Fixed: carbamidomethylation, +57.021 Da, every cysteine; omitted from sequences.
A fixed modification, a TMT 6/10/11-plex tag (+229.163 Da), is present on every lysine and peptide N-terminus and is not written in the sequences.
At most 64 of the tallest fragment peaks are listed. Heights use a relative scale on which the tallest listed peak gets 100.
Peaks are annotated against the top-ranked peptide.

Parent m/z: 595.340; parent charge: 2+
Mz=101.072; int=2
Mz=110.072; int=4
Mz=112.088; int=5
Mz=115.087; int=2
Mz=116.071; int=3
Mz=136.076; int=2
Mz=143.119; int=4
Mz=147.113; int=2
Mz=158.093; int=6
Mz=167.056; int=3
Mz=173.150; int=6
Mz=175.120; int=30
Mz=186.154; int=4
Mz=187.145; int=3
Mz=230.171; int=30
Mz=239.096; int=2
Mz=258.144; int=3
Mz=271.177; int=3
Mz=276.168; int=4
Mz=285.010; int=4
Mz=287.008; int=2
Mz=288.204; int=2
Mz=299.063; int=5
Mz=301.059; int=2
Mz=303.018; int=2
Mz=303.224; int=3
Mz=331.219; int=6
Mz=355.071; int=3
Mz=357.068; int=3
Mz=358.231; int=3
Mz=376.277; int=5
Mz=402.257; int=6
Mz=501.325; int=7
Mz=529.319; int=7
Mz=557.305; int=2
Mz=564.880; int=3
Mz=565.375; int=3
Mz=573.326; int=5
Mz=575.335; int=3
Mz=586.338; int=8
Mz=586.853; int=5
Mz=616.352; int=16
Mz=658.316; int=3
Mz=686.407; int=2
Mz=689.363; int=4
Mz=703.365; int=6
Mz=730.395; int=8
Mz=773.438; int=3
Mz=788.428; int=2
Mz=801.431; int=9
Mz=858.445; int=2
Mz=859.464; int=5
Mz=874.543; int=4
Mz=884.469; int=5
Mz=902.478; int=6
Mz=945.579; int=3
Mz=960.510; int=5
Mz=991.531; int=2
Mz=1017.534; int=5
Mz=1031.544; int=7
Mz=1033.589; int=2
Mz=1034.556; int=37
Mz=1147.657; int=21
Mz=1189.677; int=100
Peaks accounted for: 175.12: y1 | 288.20: y2 | 689.36: y6 | 788.43: y7 | 859.46: y8 | 331.22: b1 | 402.26: b2 | 501.33: b3 | 616.35: b4 | 730.40: b5 | 801.43: b6 | 902.48: b7 | 158.09: y1-NH3 | 271.18: y2-NH3 | 557.31: y5-NH3 | 884.47: b7-H2O | 303.22: a1 | 773.44: a6 | 586.34: parent-H2O++ | 1189.68: parent | 112.09: R-NH3 immonium | 230.17: cleaved tag
Interpretation: TAVDNATIR (confidence 99%)
Mods: only the fixed ones
Molecular formula: C47[13C]4H89N14[15N]O17
Theoretical neutral mass: 1188.6665 Da
Bonds covered: 8 of 8
Taxon: Cupriavidus necator
Neutral mass: 1188.665 Da
Order not shown by the fragments: none

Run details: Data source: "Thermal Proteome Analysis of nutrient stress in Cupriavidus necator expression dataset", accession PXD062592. This sample is of Cupriavidus necator H16 origin. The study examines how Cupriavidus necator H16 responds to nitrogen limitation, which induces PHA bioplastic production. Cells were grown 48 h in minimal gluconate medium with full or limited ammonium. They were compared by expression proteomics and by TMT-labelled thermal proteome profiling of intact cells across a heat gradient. Recorded for this sample: strain: H16; material: cells. Digestion protease: trypsin. MS instrument: Q Exactive. Fragment m/z values are singly charged equivalents where a charge could be assigned, and as recorded otherwise.